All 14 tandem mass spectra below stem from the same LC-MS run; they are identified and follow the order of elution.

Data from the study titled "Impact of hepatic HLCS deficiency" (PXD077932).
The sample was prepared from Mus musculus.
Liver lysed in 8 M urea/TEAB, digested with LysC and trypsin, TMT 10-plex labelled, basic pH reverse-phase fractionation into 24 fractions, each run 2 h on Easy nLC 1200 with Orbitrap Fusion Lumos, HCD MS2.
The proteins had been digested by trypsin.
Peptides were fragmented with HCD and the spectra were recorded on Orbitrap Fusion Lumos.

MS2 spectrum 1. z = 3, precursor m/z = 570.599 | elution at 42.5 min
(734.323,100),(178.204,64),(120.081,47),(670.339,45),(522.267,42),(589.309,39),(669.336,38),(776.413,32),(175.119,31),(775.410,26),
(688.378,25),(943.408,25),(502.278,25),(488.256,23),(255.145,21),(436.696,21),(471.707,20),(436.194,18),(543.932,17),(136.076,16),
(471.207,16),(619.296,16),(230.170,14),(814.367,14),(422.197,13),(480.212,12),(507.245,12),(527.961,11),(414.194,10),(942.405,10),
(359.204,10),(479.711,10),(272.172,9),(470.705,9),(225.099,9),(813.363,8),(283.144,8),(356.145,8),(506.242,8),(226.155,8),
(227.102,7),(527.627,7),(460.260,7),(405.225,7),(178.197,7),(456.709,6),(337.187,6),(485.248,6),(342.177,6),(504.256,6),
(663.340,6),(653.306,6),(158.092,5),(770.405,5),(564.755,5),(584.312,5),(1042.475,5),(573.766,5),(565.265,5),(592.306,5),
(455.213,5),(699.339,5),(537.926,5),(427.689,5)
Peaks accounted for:
Imm-F: 120.081
y1-NH3: 158.092
y1: 175.119
tag ion: 230.170
y3-CH4SO: 405.225
b5(2+): 436.194
a2: 460.260
b6-H2O(2+): 470.705
b6(2+): 479.711
b2: 488.256
y4-CH4SO: 502.278
y5-CH4SO: 589.309
b3: 619.296
y5: 653.306
y6-CH4SO: 688.378
b4: 734.323
y7-CH4SO: 775.410
Top hit: (+229.16)-EEMDHSVSPFM(+15.99)R 99%

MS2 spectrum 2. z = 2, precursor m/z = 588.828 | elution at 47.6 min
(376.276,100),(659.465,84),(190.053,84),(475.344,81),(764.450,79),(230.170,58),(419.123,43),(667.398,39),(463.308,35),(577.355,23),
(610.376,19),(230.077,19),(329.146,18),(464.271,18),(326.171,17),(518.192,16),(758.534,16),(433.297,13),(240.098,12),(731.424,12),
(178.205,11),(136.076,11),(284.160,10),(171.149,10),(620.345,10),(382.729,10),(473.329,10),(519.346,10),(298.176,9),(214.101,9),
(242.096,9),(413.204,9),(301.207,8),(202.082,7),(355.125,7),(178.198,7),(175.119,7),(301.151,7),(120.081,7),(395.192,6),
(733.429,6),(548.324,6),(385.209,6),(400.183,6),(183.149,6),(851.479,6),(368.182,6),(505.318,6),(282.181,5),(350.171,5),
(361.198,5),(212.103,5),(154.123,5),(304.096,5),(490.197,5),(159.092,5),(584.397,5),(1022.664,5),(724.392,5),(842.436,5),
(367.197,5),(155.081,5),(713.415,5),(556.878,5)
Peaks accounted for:
b1: 190.053
tag ion: 230.170
b2-CH4SO: 240.098
b2: 304.096
int. NDV: 329.146
b3-CH4SO: 355.125
y1: 376.276
int. NDVA: 400.183
b3: 419.123
y2: 475.344
a4: 490.197
b4: 518.192
y4: 659.465
y5: 758.534
Top hit: (+42.01)-M(+15.99)NDVAIVK(+229.16) 99%

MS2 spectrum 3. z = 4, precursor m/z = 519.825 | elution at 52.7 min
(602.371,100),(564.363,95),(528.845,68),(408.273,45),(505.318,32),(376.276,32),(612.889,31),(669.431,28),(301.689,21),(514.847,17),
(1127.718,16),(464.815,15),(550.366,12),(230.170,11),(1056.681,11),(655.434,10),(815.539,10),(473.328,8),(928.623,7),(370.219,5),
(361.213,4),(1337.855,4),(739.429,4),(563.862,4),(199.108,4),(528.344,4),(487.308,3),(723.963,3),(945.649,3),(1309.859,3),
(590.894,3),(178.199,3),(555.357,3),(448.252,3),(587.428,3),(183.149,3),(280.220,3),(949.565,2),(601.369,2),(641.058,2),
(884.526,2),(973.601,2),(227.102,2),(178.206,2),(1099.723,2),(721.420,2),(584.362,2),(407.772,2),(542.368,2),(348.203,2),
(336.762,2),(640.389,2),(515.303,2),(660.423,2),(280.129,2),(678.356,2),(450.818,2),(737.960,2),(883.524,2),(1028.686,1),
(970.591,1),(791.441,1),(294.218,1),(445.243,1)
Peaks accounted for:
int. PE-CO: 199.108
int. PE: 227.102
tag ion: 230.170
b1(2+): 294.218
y3(2+): 301.689
int. PLH: 348.203
y4-H2O(2+): 361.213
y4(2+): 370.219
y1: 376.276
b3(2+): 408.273
b4(2+): 464.815
y2-H2O: 487.308
y2: 505.318
b5(2+): 528.845
b6-H2O(2+): 555.357
b6(2+): 564.363
y3-H2O: 584.362
b1: 587.428
y3: 602.371
b7(2+): 612.889
b8-H2O(2+): 660.423
b8(2+): 669.431
y4-H2O: 721.420
b9(2+): 737.960
y4: 739.429
b3: 815.539
b4: 928.623
y6: 949.565
a5: 1028.686
b5: 1056.681
a6: 1099.723
b6: 1127.718
a8: 1309.859
b8: 1337.855
Top hit: (+229.16)-K(+229.16)LDIQAPLHPEK(+229.16) 99%

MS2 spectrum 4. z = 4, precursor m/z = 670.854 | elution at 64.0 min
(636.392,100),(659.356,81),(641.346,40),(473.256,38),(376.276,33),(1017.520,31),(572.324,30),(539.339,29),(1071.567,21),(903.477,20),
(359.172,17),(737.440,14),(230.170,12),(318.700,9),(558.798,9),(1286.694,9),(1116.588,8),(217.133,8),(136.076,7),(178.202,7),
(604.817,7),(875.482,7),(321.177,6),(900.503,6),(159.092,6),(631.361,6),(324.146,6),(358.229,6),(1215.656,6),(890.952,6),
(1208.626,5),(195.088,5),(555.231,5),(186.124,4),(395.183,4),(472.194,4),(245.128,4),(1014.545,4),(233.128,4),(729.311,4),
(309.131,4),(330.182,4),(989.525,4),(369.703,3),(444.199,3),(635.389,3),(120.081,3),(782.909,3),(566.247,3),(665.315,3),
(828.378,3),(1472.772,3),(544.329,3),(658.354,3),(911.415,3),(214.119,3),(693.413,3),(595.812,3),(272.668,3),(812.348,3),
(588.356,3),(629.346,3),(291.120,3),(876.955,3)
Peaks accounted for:
Imm-F: 120.081
Imm-Y: 136.076
Imm-W: 159.092
int. NV-CO: 186.124
int. HG: 195.088
int. NV: 214.119
int. PF-CO: 217.133
tag ion: 230.170
int. PF: 245.128
int. HGN: 309.131
y3(2+): 318.700
int. WH: 324.146
b1: 358.229
int. PFN: 359.172
y1: 376.276
int. AWH: 395.183
int. HGNY: 472.194
b2: 473.256
y2: 539.339
a3: 544.329
b3: 572.324
y8-H2O(2+): 595.812
y8(2+): 604.817
a4: 631.361
y3: 636.392
b4-H2O: 641.346
b4: 659.356
y4: 737.440
y11(2+): 782.909
a6: 875.482
b14(2+): 890.952
y5: 900.503
b6: 903.477
a7: 989.525
y6: 1014.545
b7: 1017.520
y7: 1071.567
b8: 1116.588
y8: 1208.626
b9: 1215.656
b10: 1286.694
b11: 1472.772
Top hit: (+229.16)-QDVSPFNVVAWHGNYTPYK(+229.16) 99%

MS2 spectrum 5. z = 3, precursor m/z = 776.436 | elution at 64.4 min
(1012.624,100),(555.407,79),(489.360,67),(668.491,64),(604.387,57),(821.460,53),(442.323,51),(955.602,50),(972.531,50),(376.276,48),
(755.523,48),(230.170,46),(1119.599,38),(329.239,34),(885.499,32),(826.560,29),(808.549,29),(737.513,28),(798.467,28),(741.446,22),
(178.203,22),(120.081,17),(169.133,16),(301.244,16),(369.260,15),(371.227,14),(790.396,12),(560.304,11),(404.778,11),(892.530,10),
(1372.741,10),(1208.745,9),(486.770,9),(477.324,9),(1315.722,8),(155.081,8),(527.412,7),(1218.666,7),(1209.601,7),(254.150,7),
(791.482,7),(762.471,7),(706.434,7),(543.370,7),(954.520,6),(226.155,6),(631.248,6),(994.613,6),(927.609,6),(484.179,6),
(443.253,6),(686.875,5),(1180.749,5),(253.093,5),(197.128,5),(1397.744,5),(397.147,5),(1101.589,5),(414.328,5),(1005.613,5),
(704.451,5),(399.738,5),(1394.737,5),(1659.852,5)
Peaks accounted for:
tag ion: 230.170
a1: 301.244
b1: 329.239
y1: 376.276
y2: 477.324
b3: 543.370
y4: 704.451
b4: 706.434
y5: 791.482
b5: 821.460
y6: 892.530
y7: 1005.613
b9: 1209.601
Top hit: (+229.16)-VTLYDPM(+15.99)SGILTSVQTK(+229.16) 98%
Likely also present: (+229.16)-VIIISAEGPVFSSGHDLK(+229.16) (3+, m/z 776.45): b2 442.323, y2 489.360, b3 555.407, y3 604.387, b4 668.491, y4 741.446, b5 755.523, y5 798.467, b6 826.560, y6 885.499, b7 955.602, y7 972.531, b8 1012.624, y8 1119.599, b10 1208.745, y9 1218.666, y10 1315.722, y11 1372.741, y14 1659.852

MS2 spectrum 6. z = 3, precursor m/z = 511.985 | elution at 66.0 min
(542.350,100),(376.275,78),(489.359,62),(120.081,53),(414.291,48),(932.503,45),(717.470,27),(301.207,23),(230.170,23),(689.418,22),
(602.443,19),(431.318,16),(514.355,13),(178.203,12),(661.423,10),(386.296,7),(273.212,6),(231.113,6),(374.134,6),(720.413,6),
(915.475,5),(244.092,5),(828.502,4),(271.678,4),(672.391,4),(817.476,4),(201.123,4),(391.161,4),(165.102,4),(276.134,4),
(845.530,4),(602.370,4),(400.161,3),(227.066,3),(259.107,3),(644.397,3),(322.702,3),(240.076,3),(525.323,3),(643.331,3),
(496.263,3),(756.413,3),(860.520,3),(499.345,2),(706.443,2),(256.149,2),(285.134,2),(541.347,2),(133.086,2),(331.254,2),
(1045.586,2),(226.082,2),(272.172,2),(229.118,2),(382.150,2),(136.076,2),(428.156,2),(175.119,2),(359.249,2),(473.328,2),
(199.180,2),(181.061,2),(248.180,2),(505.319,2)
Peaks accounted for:
Imm-F: 120.081
int. DL-CO: 201.123
int. DL: 229.118
tag ion: 230.170
int. QD: 244.092
a1: 273.212
int. QF: 276.134
b1: 301.207
y1-NH3: 359.249
y1: 376.275
a2: 386.296
int. FQD: 391.161
b2: 414.291
y2: 489.359
a3: 514.355
b3-NH3: 525.323
b3: 542.350
y3: 602.443
a4: 661.423
b4-NH3: 672.391
b4: 689.418
y4: 717.470
b5: 817.476
y5-NH3: 828.502
y5: 845.530
b6-NH3: 915.475
b6: 932.503
b7: 1045.586
Top hit: (+229.16)-ALQFQDLIK(+229.16) 99%

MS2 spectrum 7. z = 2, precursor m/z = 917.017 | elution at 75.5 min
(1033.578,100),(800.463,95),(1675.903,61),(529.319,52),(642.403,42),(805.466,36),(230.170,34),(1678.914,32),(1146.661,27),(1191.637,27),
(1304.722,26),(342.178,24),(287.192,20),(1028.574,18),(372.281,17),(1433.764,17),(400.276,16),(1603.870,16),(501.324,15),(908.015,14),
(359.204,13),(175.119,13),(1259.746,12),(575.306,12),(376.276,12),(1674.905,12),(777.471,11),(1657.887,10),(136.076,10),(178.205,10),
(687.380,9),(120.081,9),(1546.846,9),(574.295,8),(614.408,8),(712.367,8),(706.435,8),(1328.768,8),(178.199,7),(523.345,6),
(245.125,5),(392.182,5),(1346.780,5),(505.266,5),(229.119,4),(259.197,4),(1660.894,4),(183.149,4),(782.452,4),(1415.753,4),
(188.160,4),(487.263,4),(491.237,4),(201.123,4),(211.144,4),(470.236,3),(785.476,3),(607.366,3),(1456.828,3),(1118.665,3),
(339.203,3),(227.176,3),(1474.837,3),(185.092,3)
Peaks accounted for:
Imm-Y: 136.076
y1: 175.119
int. PS: 185.092
int. LS: 201.123
int. LL: 227.176
int. LD: 229.119
tag ion: 230.170
y2-NH3: 245.125
a1: 259.197
b1: 287.192
y3-NH3: 342.178
y3: 359.204
a2: 372.281
int. YLD: 392.182
b2: 400.276
y4-NH3: 470.236
y4: 487.263
a3: 501.324
int. LYLD: 505.266
b3: 529.319
y5: 574.295
a4: 614.408
b4: 642.403
y6: 687.380
a5: 777.471
y7-H2O: 782.452
y7: 800.463
b5: 805.466
precursor-H2O(2+): 908.015
y9: 1028.574
b7: 1033.578
a8: 1118.665
b8: 1146.661
y10: 1191.637
b9: 1259.746
y11: 1304.722
b10-H2O: 1328.768
b10: 1346.780
y12-H2O: 1415.753
y12: 1433.764
b11-H2O: 1456.828
b11: 1474.837
y13: 1546.846
Top hit: (+229.16)-GLELYLDLLSQPSR 99%

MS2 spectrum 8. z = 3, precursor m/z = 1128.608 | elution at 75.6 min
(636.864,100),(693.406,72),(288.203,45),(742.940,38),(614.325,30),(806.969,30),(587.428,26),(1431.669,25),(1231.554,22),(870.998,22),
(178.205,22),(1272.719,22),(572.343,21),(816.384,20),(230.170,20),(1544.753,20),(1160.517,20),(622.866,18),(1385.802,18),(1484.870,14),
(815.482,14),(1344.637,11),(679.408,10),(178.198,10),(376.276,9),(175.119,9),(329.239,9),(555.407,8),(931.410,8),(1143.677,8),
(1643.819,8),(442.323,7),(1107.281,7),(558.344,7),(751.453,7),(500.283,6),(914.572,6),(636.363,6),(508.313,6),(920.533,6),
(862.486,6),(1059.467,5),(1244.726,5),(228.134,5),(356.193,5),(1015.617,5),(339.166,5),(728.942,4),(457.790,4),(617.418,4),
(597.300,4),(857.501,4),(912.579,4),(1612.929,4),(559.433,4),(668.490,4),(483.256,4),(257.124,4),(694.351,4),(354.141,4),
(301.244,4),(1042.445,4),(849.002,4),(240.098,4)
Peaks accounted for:
y1: 175.119
int. VQ: 228.134
tag ion: 230.170
int. QQ: 257.124
y2: 288.203
int. VQQ: 356.193
b4(2+): 457.790
y4-NH3: 483.256
y4: 500.283
b5(2+): 508.313
a1: 559.433
b6(2+): 572.343
b1: 587.428
y5-NH3: 597.300
y5: 614.325
b7(2+): 636.864
b8(2+): 693.406
b9(2+): 742.940
b10(2+): 806.969
y7: 816.384
b11-NH3(2+): 862.486
b11(2+): 870.998
b4: 914.572
b12(2+): 920.533
y8: 931.410
b5: 1015.617
y9-NH3: 1042.445
y9: 1059.467
b6: 1143.677
y10: 1160.517
y11: 1231.554
a7: 1244.726
b7: 1272.719
y12: 1344.637
b8: 1385.802
y13: 1431.669
b9: 1484.870
y14: 1544.753
b10: 1612.929
y15: 1643.819
Top hit: (+229.16)-K(+229.16)PTETQELVQQVLSLATQDSDNPDLR 99%

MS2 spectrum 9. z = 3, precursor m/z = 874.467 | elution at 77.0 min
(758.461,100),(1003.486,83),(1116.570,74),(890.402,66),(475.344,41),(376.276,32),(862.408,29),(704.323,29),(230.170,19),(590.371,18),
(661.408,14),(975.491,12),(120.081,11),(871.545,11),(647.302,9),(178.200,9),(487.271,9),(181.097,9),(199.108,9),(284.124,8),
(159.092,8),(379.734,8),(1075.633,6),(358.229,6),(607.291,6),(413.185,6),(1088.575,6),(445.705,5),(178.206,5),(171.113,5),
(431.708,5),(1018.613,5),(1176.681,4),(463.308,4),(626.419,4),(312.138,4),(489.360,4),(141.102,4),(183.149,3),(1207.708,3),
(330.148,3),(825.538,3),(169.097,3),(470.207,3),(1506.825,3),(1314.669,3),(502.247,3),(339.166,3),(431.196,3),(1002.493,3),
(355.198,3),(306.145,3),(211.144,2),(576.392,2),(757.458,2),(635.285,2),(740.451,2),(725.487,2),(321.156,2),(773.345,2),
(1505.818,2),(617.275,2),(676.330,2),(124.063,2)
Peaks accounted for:
Imm-F: 120.081
int. PA-CO: 141.102
Imm-W: 159.092
int. PA: 169.097
int. PT-CO: 171.113
int. PT-H2O: 181.097
int. LP-CO: 183.149
int. PT: 199.108
int. LP: 211.144
tag ion: 230.170
int. PAD: 284.124
int. TGF: 306.145
int. PTM-H2O: 312.138
int. PTM: 330.148
b1: 358.229
y1: 376.276
y5(2+): 379.734
int. PTMT: 431.196
y2: 475.344
b2: 487.271
y3: 590.371
int. PTMTGF: 635.285
b3: 647.302
y4: 661.408
a4: 676.330
b4: 704.323
y5-H2O: 740.451
y5: 758.461
a5: 862.408
y6: 871.545
b5: 890.402
a6: 975.491
b6: 1003.486
y7: 1018.613
y8: 1075.633
a7: 1088.575
b7: 1116.570
y9: 1176.681
b9: 1314.669
y12: 1505.818
y12 isotope: 1506.825
Top hit: (+229.16)-QEC(+57.02)GWLLPTMTGFLPADVK(+229.16) 99%

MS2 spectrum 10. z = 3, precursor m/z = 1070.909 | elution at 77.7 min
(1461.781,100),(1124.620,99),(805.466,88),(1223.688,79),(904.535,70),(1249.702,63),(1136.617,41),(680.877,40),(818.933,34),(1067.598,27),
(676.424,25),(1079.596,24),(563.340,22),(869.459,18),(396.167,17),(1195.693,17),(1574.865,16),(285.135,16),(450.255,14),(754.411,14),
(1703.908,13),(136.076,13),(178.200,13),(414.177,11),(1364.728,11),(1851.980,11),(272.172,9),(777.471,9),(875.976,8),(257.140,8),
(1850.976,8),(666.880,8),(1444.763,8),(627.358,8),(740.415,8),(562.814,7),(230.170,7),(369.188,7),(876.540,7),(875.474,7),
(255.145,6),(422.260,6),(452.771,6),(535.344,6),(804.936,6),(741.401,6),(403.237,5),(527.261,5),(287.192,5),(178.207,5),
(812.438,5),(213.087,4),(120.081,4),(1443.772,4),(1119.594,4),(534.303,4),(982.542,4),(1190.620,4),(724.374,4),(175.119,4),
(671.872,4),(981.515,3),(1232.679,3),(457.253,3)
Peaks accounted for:
Imm-F: 120.081
Imm-Y: 136.076
y1: 175.119
int. PD: 213.087
tag ion: 230.170
y2-NH3: 255.145
int. HF-CO: 257.140
y2: 272.172
int. HF: 285.135
b1: 287.192
y3-NH3: 369.188
int. HFE-H2O: 396.167
int. HFE: 414.177
a2: 422.260
b2: 450.255
y4: 457.253
int. HFEL: 527.261
a3: 535.344
b3: 563.340
y6: 627.358
b10-H2O(2+): 671.872
b4: 676.424
b10(2+): 680.877
y7-NH3: 724.374
y7: 741.401
b11(2+): 754.411
a5: 777.471
b5: 805.466
y8: 812.438
b12(2+): 818.933
y9: 869.459
b13(2+): 875.474
b13(2+) isotope: 875.976
a6: 876.540
b6: 904.535
b15(2+): 981.515
y10: 982.542
b7: 1067.598
y11: 1079.596
y12-NH3: 1119.594
b8: 1124.620
y12: 1136.617
a9: 1195.693
b9: 1223.688
y13-NH3: 1232.679
y13: 1249.702
y14: 1364.728
y15-H2O: 1443.772
y15-NH3: 1444.763
y15: 1461.781
y16: 1574.865
y17: 1703.908
y18: 1850.976
y18 isotope: 1851.980
Top hit: (+229.16)-GYILEVYGVHFELPDLGPIGANGLANPR 99%

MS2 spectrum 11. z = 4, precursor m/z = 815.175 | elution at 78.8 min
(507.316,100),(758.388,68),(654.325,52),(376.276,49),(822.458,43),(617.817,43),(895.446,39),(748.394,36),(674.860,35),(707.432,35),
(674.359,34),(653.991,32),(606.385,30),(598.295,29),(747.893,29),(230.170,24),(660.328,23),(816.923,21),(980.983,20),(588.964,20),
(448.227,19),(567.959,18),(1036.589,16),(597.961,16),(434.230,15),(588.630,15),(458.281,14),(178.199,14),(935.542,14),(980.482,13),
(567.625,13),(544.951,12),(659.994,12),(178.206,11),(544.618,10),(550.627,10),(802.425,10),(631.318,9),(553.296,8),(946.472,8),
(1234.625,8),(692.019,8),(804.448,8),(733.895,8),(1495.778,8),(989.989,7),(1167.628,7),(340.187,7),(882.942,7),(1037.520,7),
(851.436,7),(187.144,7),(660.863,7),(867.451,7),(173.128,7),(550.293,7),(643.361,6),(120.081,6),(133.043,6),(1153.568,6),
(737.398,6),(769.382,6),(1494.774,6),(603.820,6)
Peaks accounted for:
Imm-F: 120.081
Imm-C(cam): 133.043
tag ion: 230.170
int. PLE: 340.187
y1: 376.276
b6(2+): 448.227
b2: 458.281
y2: 507.316
b12(3+): 544.618
b12(3+) isotope: 544.951
b8(2+): 553.296
b13(3+): 597.961
b13(3+) isotope: 598.295
y3: 606.385
b9(2+): 617.817
b4: 643.361
b15(3+): 659.994
b15(3+) isotope: 660.328
b10(2+): 674.359
b10(2+) isotope: 674.860
y4: 707.432
int. PLEIFH: 737.398
b11(2+): 747.893
b11(2+) isotope: 748.394
b5: 758.388
y5-H2O: 804.448
y5: 822.458
a6: 867.451
b6: 895.446
y6: 935.542
b15-H2O(2+): 980.482
b15-NH3(2+): 980.983
y7: 1036.589
b16-NH3(2+): 1037.520
b18-NH3(2+): 1153.568
y8: 1167.628
b9: 1234.625
b11: 1494.774
b11 isotope: 1495.778
Top hit: (+229.16)-LDGQDHPLEIFHC(+57.02)VSLMTLDTVMK(+229.16) 99%

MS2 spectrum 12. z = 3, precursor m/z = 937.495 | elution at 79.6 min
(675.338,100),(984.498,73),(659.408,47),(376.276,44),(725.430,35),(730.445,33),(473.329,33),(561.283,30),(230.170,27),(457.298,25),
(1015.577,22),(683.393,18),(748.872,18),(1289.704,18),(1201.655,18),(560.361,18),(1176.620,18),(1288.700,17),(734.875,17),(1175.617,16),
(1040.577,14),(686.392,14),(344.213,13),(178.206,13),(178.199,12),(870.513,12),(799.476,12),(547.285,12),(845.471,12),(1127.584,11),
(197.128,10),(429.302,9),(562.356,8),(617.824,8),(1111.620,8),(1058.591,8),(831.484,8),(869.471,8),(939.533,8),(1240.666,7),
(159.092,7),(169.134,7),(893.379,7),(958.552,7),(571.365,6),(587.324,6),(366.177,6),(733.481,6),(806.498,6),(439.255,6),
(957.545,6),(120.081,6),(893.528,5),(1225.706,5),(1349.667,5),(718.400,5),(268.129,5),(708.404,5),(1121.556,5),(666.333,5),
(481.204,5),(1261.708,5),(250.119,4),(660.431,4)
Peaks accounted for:
Imm-F: 120.081
Imm-W: 159.092
tag ion: 230.170
b1: 344.213
int. DHL: 366.177
y1: 376.276
a2: 429.302
b2: 457.298
int. DHLD: 481.204
b7(2+): 561.283
y2: 562.356
b8(2+): 617.824
y3: 659.408
b9-H2O(2+): 666.333
b9(2+): 675.338
b4: 683.393
y4: 730.445
b10(2+): 748.872
y5: 845.471
b5: 869.471
y6: 958.552
b6: 984.498
y7: 1015.577
b7: 1121.556
y8: 1201.655
b9: 1349.667
Top hit: (+229.16)-NIPEWDHLDFIWGLDAPWK(+229.16) 99%

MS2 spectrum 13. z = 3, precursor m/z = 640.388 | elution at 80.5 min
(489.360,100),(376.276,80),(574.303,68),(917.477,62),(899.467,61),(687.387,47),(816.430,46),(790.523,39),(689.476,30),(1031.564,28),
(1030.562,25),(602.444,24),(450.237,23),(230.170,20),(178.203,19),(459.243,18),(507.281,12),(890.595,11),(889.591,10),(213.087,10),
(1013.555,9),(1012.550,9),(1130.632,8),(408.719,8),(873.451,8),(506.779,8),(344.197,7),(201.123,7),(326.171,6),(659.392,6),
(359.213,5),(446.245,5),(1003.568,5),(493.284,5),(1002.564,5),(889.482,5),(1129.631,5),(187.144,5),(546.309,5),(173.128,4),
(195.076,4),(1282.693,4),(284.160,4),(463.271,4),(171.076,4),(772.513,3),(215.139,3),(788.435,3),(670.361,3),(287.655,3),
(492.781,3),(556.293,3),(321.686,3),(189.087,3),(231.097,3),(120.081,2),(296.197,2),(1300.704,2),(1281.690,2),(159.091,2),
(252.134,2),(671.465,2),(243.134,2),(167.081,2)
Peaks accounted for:
int. TS-H2O: 171.076
int. VT-CO: 173.128
int. TL-CO: 187.144
int. TS: 189.087
int. VT: 201.123
int. ET-H2O: 213.087
int. TL: 215.139
tag ion: 230.170
int. ET: 231.097
int. IE: 243.134
b1: 359.213
y1: 376.276
b2: 446.245
y2: 489.360
a3: 546.309
b3-H2O: 556.293
b3: 574.303
y3: 602.444
a4: 659.392
b4-NH3: 670.361
y4-H2O: 671.465
b4: 687.387
y4: 689.476
y5-H2O: 772.513
a5: 788.435
y5: 790.523
b5: 816.430
a6: 889.482
y6: 889.591
y6 isotope: 890.595
b6-H2O: 899.467
b6: 917.477
a7: 1002.564
a7 isotope: 1003.568
b7-H2O: 1012.550
b7-H2O isotope: 1013.555
b7: 1030.562
b7 isotope: 1031.564
b8: 1129.631
Top hit: (+229.16)-ESQIETLVTSLLK(+229.16) 99%

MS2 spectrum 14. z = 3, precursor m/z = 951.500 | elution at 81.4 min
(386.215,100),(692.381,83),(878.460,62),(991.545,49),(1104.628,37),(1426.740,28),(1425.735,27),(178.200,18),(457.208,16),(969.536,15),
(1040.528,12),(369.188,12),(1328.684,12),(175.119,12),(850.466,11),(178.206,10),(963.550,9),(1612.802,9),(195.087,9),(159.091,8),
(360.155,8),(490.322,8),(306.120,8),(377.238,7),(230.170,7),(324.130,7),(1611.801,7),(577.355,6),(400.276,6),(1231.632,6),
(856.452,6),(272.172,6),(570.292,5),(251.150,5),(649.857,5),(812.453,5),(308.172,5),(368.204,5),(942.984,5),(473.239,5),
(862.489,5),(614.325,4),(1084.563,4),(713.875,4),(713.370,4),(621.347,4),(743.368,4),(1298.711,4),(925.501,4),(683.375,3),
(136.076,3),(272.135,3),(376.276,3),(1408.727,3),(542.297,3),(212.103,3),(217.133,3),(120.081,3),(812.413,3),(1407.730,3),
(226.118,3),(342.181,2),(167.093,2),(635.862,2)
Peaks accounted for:
Imm-F: 120.081
Imm-W: 159.091
int. HG-CO: 167.093
y1: 175.119
int. HG: 195.087
int. PN: 212.103
tag ion: 230.170
int. LH: 251.150
y2-NH3: 272.135
int. HGE-H2O: 306.120
int. LHG: 308.172
int. HGE: 324.130
int. PPF: 342.181
int. PFD: 360.155
y3-H2O: 368.204
y3-NH3: 369.188
b1: 377.238
y3: 386.215
int. PPFD: 457.208
int. PFDL: 473.239
b2: 490.322
int. PPFDL: 570.292
b3: 577.355
y5: 614.325
b8(2+): 621.347
b9(2+): 649.857
int. PPFDLI: 683.375
b4: 692.381
y12(2+): 713.370
y12(2+) isotope: 713.875
y6: 743.368
a5: 850.466
y7: 856.452
b5: 878.460
a6: 963.550
y8: 969.536
b6: 991.545
y9: 1084.563
b7: 1104.628
y10: 1231.632
b9: 1298.711
y11: 1328.684
y12-H2O: 1407.730
y12-H2O isotope: 1408.727
y12: 1425.735
precursor(2+): 1426.740
y14: 1611.801
y14 isotope: 1612.802
Top hit: (+229.16)-FLSDWILHGEPPFDLIELDPNR 99%